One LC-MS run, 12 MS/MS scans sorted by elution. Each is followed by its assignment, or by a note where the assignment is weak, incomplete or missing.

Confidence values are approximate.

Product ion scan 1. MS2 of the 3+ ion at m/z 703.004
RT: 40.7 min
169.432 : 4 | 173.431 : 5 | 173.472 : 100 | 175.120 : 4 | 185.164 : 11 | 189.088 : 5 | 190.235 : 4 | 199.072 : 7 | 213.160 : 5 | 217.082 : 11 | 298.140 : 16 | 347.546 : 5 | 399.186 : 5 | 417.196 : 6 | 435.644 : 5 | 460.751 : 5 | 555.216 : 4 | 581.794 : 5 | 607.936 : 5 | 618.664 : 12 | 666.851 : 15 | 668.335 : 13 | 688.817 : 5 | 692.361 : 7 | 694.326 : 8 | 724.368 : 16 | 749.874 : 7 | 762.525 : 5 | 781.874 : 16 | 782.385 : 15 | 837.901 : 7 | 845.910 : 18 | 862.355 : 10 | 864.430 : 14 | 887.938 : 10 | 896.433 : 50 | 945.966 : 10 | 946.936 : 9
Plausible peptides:
  DTVTQDN[+0.9840]GIRPSSLEQM[+15.9949]AK 0.70
  DTVTQDN[+0.9840]GIRP[+15.9949]SSLEQMAK 0.20
Protein's organism: Sus scrofa
Fragment assignments, assuming the first: 581.794 y10++; 666.851 y12++; 724.368 y13++; 781.874 y14++; 845.910 y15++; 896.433 y16++; 945.966 y17++; 217.082 b2+; 417.196 b4+; 692.361 y13-CH4SO++; 749.874 y14-CH4SO++; 864.430 y16-CH4SO++; 199.072 b2-H2O+; 298.140 b3-H2O+; 399.186 b4-H2O+; 189.088 a2+

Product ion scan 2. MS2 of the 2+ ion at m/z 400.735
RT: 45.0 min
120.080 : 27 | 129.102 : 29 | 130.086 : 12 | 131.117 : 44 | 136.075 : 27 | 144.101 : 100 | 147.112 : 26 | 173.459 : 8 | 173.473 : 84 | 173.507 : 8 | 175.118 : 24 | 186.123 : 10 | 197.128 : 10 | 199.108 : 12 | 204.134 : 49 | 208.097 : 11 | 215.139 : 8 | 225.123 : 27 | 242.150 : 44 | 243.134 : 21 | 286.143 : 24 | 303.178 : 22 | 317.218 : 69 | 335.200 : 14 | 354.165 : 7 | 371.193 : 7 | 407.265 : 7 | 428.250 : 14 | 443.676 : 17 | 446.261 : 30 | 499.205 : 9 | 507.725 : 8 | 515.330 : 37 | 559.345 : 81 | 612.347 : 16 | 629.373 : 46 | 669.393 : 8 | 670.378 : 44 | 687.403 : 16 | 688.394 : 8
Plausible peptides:
  KGPGEKGK 0.20
  GKP[+15.9949]GP[+15.9949]KGK 0.15
Fragment assignments, assuming the first: 147.112 y1+; 204.134 y2+; 186.123 b2+; 129.102 y1-H2O+; 130.086 y1-NH3+

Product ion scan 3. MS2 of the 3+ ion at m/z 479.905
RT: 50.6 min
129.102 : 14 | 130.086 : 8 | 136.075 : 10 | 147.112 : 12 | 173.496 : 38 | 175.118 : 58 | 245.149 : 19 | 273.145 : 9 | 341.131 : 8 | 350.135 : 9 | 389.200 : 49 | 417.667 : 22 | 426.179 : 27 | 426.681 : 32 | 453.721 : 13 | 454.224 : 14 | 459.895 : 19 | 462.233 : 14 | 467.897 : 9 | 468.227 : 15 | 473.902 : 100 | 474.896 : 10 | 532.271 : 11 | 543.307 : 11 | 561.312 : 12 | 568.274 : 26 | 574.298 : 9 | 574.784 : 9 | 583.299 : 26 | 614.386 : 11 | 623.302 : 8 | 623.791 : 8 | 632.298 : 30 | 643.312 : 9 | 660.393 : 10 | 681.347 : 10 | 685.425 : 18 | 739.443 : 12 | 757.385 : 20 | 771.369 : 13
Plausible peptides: no reliable match

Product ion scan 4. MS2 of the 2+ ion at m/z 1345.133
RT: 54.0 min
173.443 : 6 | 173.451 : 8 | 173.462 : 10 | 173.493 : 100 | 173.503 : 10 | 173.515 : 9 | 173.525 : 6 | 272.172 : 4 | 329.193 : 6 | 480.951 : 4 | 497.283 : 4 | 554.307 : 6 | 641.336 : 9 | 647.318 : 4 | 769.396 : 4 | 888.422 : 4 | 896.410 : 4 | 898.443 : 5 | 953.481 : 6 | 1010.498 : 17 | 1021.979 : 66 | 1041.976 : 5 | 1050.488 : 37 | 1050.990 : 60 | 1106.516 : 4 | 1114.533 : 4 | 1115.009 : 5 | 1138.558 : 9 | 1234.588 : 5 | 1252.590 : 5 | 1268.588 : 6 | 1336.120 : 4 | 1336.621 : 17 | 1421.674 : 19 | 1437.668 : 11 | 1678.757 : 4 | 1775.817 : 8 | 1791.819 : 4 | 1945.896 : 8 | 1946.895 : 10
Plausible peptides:
  GFSGLQGPPGPP[+15.9949]GSP[+15.9949]GEQGPSGASGPAGPR 0.40
  GFSGLQGPP[+15.9949]GPPGSP[+15.9949]GEQGPSGASGPAGPR 0.10
  GFSGLQGPP[+15.9949]GPP[+15.9949]GSPGEQGPSGASGPAGPR 0.10
  GFSGLQGPPGP[+15.9949]PGSP[+15.9949]GEQGPSGASGPAGPR 0.05
Fragment assignments, assuming the first: 272.172 y2+; 329.193 y3+; 497.283 y5+; 554.307 y6+; 641.336 y7+; 769.396 y9+; 953.481 y11+; 1010.498 y12+; 1138.558 y13+; 1437.668 y16+; 1791.819 y20+; 896.410 y20++; 1945.896 y22+; 1021.979 y23++; 1050.488 y24++; 1114.533 y25++; 647.318 b7+; 898.443 b10+; 1252.590 b14+; 1041.976 y24-NH3++; 1234.588 b14-H2O+; 1336.120 p-H2O++; 1336.621 p-NH3++; 1050.990 y24++ iso1; 1946.895 y22+ iso1

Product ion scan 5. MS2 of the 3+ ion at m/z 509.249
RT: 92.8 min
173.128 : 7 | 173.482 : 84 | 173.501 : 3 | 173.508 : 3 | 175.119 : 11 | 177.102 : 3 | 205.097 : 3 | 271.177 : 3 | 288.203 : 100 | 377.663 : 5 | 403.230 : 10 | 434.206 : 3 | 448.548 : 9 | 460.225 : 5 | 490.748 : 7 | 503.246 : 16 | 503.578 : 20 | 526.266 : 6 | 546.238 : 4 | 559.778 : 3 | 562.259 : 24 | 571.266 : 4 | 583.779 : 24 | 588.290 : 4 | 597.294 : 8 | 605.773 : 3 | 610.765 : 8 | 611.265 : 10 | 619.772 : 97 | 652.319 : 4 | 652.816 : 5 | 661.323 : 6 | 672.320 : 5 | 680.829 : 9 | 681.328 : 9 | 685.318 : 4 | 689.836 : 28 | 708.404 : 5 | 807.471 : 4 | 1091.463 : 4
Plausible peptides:
  FGQGSGPILLDDLR + a calcium ion in place of two protons (+37.947 Da) (site open) 0.40
Fragment assignments: 175.119 y1+; 288.203 y2+; 403.230 y3+; 597.294 y11++; 661.323 y12++; 689.836 y13++; 460.225 y13+++; 205.097 b2+; 271.177 y2-NH3+; 559.778 y10-H2O++; 588.290 y11-H2O++; 652.319 y12-H2O++; 652.816 y12-NH3++; 680.829 y13-H2O++; 681.328 y13-NH3++; 177.102 a2+; 503.246 p-H2O+++; 503.578 p-NH3+++

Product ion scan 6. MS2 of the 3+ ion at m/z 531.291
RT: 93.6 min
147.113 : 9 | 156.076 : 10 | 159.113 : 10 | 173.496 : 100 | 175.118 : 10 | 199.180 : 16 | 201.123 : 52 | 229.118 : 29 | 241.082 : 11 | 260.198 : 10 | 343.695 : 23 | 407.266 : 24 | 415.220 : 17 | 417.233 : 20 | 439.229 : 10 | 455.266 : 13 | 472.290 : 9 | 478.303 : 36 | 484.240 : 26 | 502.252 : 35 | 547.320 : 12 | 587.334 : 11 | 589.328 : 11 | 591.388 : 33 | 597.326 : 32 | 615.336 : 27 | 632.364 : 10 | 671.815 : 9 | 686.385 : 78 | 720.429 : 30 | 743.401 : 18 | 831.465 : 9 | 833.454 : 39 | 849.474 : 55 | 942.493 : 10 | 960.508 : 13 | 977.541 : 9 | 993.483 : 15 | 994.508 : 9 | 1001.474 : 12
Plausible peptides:
  K[+58.0055]VESLQEEIAFLK 0.70
Fragment assignments: 147.113 y1+; 260.198 y2+; 407.266 y3+; 478.303 y4+; 591.388 y5+; 720.429 y6+; 849.474 y7+; 977.541 y8+; 589.328 y10++; 415.220 b3+; 502.252 b4+; 615.336 b5+; 743.401 b6+; 1001.474 b8+; 831.465 y7-H2O+; 960.508 y8-NH3+; 484.240 b4-H2O+; 597.326 b5-H2O+; 159.113 a1+; 201.123 SL internal; 229.118 VE internal

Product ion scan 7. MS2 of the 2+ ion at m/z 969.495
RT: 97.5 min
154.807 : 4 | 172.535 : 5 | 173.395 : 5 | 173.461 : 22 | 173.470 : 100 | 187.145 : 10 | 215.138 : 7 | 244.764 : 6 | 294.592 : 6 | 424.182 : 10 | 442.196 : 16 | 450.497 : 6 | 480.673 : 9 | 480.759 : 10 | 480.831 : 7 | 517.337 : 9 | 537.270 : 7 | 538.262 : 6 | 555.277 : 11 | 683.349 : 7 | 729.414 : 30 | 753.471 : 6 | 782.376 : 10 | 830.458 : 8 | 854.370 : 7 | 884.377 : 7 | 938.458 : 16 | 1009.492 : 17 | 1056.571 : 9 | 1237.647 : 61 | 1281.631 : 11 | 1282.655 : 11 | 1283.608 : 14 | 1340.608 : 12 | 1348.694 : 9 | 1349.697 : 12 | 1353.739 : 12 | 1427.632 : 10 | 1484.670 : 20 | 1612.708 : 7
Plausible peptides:
  DAATTLQPYFTPN[+0.9840]GLVTK 0.85
Molecular formula: C88H136N20O29 | Calculated monoisotopic mass: 1936.9782 Da | Share of listed intensity explained: 31%
Fragment assignments: 517.337 y5+; 729.414 y7+; 830.458 y8+; 1237.647 y11+; 683.349 y12++; 480.759 y9-NH3++; 1348.694 y12-NH3+; 442.196 b5-H2O+; 555.277 b6-H2O+; 1349.697 y12-NH3+ iso1

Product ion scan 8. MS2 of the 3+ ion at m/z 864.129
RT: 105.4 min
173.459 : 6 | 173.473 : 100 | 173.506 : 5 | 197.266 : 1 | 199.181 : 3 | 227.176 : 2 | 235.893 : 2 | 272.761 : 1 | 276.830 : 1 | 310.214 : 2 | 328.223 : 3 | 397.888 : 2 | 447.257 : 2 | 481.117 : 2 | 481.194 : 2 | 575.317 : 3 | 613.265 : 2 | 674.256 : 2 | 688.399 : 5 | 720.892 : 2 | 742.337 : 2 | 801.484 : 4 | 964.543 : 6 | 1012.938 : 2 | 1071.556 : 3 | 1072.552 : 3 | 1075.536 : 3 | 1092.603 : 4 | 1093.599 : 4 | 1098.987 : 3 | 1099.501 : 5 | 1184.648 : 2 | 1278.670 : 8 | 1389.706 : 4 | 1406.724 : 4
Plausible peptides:
  IITITGTQDQIQN[+0.9840]AQYLLQNSVK 0.95
Molecular formula: C113H188N30O39 | Calculated monoisotopic mass: 2589.3650 Da | Share of listed intensity explained: 31%
Fragment assignments: 447.257 y4+; 575.317 y5+; 688.399 y6+; 801.484 y7+; 964.543 y8+; 1092.603 y9+; 1278.670 y11+; 1406.724 y12+; 1075.536 y19++; 227.176 b2+; 328.223 b3+; 1071.556 b10+; 1184.648 b11+; 1389.706 y12-NH3+; 310.214 b3-H2O+; 199.181 a2+; 1072.552 b10+ iso1; 1093.599 y9+ iso1

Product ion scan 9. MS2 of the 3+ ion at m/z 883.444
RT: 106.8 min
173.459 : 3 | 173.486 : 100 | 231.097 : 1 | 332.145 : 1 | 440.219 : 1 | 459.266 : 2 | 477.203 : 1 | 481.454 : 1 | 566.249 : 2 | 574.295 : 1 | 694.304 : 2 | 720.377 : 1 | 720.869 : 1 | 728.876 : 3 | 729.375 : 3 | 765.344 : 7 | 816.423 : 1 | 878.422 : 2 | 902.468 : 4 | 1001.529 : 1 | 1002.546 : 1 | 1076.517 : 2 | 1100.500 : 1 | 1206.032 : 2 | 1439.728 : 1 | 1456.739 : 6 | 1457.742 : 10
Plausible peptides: none found

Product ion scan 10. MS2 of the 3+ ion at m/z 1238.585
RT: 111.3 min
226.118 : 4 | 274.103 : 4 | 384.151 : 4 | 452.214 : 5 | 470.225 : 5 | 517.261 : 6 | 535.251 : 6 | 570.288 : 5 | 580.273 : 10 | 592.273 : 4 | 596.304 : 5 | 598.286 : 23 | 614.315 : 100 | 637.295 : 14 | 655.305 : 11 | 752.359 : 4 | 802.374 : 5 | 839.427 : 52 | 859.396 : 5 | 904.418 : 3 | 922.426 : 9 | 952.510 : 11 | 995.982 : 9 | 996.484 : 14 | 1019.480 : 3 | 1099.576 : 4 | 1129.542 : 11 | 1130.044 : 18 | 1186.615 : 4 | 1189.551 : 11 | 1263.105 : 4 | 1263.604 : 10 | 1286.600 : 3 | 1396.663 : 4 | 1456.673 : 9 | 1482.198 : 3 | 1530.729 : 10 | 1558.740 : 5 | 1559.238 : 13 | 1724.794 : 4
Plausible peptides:
  TGDAGPVGPPGPPGPPGPPGPPSGGFDFS[+79.9663]FLPQPPQEK 0.35
Fragment assignments: 1558.740 y31++; 274.103 b3+; 598.286 b7+; 655.305 b8+; 752.359 b9+; 384.151 b5-H2O+; 580.273 b7-H2O+; 637.295 b8-H2O+; 570.288 a7+; 1559.238 y31++ iso1

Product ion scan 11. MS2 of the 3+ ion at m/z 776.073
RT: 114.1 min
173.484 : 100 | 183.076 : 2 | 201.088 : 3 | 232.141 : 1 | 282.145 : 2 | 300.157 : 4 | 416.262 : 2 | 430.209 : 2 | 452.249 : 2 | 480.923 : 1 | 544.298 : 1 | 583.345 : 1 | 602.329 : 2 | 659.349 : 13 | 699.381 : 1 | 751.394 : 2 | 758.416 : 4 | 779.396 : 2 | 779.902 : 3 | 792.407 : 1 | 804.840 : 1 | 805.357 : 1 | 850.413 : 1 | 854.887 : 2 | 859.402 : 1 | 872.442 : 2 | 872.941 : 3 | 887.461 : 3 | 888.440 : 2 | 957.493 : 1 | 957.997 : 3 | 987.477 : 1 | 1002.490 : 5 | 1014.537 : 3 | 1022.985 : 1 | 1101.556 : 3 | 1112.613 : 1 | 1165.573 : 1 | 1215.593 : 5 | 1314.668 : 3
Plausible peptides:
  EAVLGLWGK[+58.0055]VNVDEVGGEALGR 0.75
Fragment assignments: 232.141 y2+; 416.262 y4+; 602.329 y6+; 659.349 y7+; 758.416 y8+; 887.461 y9+; 1002.490 y10+; 1101.556 y11+; 1215.593 y12+; 1314.668 y13+; 779.396 y15++; 872.442 y16++; 957.493 y18++; 201.088 b2+; 300.157 b3+; 583.345 b6+; 183.076 b2-H2O+; 282.145 b3-H2O+; 452.249 b5-H2O+; 430.209 WGK[+58.0055] internal; 779.902 y15++ iso1; 872.941 y16++ iso1; 957.997 y18++ iso1

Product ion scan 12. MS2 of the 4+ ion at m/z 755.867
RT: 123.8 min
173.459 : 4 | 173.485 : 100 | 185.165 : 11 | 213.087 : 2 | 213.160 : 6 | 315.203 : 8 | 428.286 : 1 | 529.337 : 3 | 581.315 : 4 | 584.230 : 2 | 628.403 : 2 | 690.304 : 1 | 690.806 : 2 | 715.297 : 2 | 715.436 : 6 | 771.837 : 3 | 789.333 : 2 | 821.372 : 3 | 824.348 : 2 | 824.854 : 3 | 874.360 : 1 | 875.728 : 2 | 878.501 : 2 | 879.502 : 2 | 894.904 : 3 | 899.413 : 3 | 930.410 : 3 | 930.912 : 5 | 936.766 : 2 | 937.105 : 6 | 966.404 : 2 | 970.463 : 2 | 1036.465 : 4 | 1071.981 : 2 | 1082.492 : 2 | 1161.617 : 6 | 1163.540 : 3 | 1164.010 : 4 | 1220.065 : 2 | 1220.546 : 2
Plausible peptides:
  LVIANALTEDEGDYVFAPDAYSVTLPAK with a calcium ion in place of two protons (+37.947 Da); the site is not settled 0.40
Fragment assignments: 315.203 y3+; 428.286 y4+; 529.337 y5+; 628.403 y6+; 715.436 y7+; 878.501 y8+; 1161.617 y11+; 581.315 y11++; 1220.065 y22++; 213.160 b2+; 185.165 a2+; 879.502 y8+ iso1

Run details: The biological source of the sample is Sus scrofa. Sample details: material: vocal fold; treatment: native (not decellularized). Digestion protease: trypsin. Instrument | Orbitrap Fusion.